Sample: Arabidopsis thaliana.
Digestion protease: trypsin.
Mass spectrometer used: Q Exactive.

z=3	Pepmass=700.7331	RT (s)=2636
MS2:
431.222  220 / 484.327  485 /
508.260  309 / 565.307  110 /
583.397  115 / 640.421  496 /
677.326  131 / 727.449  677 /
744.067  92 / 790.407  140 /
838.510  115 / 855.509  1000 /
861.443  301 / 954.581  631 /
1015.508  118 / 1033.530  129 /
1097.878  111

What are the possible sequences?
TM(+15.99)VITDLAATLVQSGVPVIR
Confidence: confident

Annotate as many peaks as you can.
mz,ion
484.327,y4
583.397,y5
640.421,y6
727.449,y7
855.509,y8
954.581,y9
677.326,b6
790.407,b7
861.443,b8
1033.530,b10